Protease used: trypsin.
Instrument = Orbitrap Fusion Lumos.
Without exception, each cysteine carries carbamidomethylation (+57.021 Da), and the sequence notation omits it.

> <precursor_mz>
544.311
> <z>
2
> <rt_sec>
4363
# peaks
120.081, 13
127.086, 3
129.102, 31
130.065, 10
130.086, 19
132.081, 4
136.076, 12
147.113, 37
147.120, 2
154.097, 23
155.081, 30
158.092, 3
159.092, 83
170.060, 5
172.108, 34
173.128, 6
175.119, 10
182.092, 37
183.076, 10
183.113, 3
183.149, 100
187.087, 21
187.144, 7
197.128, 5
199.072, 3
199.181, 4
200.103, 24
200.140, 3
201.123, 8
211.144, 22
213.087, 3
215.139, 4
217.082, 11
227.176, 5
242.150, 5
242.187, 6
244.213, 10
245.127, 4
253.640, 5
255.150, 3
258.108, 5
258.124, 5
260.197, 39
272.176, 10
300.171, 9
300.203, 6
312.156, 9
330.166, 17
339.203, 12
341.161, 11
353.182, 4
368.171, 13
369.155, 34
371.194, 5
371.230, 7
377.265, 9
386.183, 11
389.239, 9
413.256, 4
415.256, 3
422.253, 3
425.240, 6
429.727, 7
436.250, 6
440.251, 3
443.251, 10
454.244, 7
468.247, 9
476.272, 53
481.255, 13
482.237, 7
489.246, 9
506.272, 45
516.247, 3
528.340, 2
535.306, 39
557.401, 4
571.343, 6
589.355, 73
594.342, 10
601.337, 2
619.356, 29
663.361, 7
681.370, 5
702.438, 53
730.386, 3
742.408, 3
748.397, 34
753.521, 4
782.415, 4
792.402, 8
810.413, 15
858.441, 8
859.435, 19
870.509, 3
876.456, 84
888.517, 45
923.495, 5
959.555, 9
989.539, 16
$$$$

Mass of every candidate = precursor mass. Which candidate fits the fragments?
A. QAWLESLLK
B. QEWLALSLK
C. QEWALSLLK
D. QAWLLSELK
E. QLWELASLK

D: QAWLLSELK. In terms of matched b and y ions, the counts are 8 for A, 4 for B, 4 for C, 10 for D and 4 for E.

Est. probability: 99%
Ion assignments: 159.092 imm(W), 589.355 y5, 476.272 y4, 702.438 y6, 888.517 y7, 260.197 y2, 535.306 parent-H2O^2, 182.092 b2-H2O, 147.113 y1, 369.155 b3-NH3, 172.108 a2, 129.102 y1-H2O, 200.103 b2, 130.086 y1-NH3, 330.166 LSE internal, 810.413 b7-H2O, 481.255 b4-H2O, 368.171 b3-H2O, 217.082 SE internal, 386.183 b3, 594.342 b5-H2O, 183.076 b2-NH3, 272.176 WL-CO internal, 443.251 LLSE internal, 312.156 LSE-H2O internal, 389.239 y3, 300.171 WL internal, 959.555 y8, 201.123 LS internal, 371.230 y3-H2O, 482.237 b4-NH3, 242.187 y2-H2O, 173.128 LS-CO internal, 436.250 y7-NH3^2, 571.343 y5-H2O, 681.370 b6-H2O, 258.124 AW internal, 227.176 LL internal, 923.495 b8-H2O, 413.256 WLL internal, 199.181 LL-CO internal, 199.072 SE-H2O internal, 870.509 y7-H2O, 183.113 LS-H2O internal